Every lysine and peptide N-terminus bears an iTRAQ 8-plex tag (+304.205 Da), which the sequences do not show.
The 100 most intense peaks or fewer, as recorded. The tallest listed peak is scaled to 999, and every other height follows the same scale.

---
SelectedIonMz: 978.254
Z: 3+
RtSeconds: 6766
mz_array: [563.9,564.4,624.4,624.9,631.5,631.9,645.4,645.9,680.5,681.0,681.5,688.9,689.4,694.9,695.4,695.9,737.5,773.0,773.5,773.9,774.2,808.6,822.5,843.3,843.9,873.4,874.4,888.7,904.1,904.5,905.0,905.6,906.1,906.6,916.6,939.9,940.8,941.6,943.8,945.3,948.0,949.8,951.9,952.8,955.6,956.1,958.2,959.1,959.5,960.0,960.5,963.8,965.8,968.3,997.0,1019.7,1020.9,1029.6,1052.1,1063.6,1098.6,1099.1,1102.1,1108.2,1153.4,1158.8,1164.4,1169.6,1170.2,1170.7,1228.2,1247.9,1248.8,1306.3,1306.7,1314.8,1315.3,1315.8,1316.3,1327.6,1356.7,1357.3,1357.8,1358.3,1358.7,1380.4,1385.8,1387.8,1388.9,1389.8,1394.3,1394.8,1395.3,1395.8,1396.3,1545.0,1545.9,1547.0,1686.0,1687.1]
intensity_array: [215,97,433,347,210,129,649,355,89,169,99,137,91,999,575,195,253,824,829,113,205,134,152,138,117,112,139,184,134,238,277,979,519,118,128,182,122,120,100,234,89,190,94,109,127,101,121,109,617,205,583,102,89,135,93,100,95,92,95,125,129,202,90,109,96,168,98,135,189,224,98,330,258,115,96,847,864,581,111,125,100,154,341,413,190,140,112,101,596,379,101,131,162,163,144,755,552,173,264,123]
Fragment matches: 694.9 is b7^2+, 773.0 is y11^2+, 1545.0 is y11, 645.4 is b6^2+, 1388.9 is b7, 1545.9 is y11 iso1, 624.4 is y8^2+, 1389.8 is b7 iso1, 1247.9 is y8, 1686.0 is b10, 1248.8 is y8 iso1, 737.5 is b1, 563.9 is b5^2+, 822.5 is y12^2+, 688.9 is y9^2+, 808.6 is b2, 904.1 is y13^2+, 1687.1 is b10 iso1, 1108.2 is b12^2+
Top hit: KAGNFYVPAEPKLAFVIR, probability 0.99
Modifications: only the fixed ones | Chemical formula: C118[13C]21H222N33[15N]3O32 | Theoretical neutral mass: 2931.7466 Da | Explained intensity: 30% | Bond coverage: 8 of 17 | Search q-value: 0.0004 | From protein: Large ribosomal subunit protein uL30 (RPL7, P18124) | Taxon: Homo sapiens

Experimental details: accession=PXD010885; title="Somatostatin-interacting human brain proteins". Derived from Homo sapiens. Sample conditions: material: brain frontal lobe extract; clinical group: non-dementia postmortem; extract: streptavidin affinity capture eluate with biotinylated somatostatin peptide baits; mixed baits: SST28, SST14, SST14Δ7–10 control. Proteolysis was carried out with trypsin. Instrument: Orbitrap Fusion ETD (fragmentation by CID). Fragment masses are of low resolution, good to about 0.5 m/z.